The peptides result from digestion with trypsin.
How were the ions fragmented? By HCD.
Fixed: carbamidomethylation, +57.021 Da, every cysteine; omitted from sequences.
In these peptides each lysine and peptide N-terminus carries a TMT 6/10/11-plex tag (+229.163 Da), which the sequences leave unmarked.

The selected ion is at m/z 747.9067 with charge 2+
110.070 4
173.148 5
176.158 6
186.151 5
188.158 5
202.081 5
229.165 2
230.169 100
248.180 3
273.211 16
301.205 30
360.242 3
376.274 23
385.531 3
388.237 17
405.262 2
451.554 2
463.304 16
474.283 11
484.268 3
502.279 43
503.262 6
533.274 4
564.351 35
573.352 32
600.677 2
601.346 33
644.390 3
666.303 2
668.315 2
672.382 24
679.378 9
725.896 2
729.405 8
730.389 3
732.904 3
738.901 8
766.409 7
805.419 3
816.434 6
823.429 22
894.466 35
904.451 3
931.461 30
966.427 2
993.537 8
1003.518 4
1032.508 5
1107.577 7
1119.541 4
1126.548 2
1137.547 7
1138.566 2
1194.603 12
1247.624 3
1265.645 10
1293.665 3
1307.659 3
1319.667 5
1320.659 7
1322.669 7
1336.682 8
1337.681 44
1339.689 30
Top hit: ASNVAGSDTSK - 99%
Mods: only the fixed ones
Monoisotopic mass: 1493.8091 Da
Precursor error: -6.9 ppm
Share of listed intensity explained: 73%
Backbone bonds with an ion: 10 of 10
Neutral mass: 1493.799 Da
Order taken from the database: none
Peak identities: SN internal at 202.081 | whole tag at 230.169 | a(1) at 273.211 | b(1) at 301.205 | a(2) at 360.242 | y(1) at 376.274 | b(2) at 388.237 | y(2) at 463.304 | a(3) at 474.283 | b(3)-18 at 484.268 | b(3) at 502.279 | y(3) at 564.351 | a(4) at 573.352 | b(4) at 601.346 | a(5) at 644.390 | b(5) at 672.382 | y(4) at 679.378 | b(6) at 729.405 | p-18(2+) at 738.901 | y(5) at 766.409 | y(6)-18 at 805.419 | b(7) at 816.434 | y(6) at 823.429 | y(7) at 894.466 | b(8) at 931.461 | y(8) at 993.537 | b(9) at 1032.508 | y(9) at 1107.577 | b(10) at 1119.541 | y(10) at 1194.603